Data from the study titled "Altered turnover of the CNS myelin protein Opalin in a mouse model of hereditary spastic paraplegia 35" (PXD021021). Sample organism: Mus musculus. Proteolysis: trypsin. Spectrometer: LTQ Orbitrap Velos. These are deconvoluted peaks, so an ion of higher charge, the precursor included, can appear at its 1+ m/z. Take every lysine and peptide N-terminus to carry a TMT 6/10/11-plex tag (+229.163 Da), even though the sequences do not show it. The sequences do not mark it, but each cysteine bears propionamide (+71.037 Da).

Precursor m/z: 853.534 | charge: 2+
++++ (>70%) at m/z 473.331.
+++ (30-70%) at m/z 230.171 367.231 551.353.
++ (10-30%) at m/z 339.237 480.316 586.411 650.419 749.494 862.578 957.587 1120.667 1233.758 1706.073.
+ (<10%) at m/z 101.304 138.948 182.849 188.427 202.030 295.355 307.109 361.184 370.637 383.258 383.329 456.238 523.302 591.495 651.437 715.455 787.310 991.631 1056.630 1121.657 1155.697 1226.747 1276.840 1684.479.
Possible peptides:
1. HIAVVLEEIPK: 0.99
Molecular formula: C74[13C]8H138N16[15N]2O20
Calculated monoisotopic mass: 1705.0544 Da
Explained intensity: 81%
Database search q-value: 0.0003
Species: Mus musculus
Measured neutral mass: 1705.053 Da
Stretches of unproven order: P10-K11
Peaks accounted for:
y2 +PK	473.331
y3 +I	586.411
y4 +E	715.455
y6 +LE	957.587
y7 +V	1056.630
y8 +V	1155.697
y9 +A	1226.747
b1 +H	367.231
b2 +I	480.316
b3 +A	551.353
b4 +V	650.419
b5 +V	749.494
b6 +L	862.578
b7 +E	991.631
b8 +E	1120.667
b9 +I	1233.758
a1	339.237
prec	1706.073
whole tag	230.171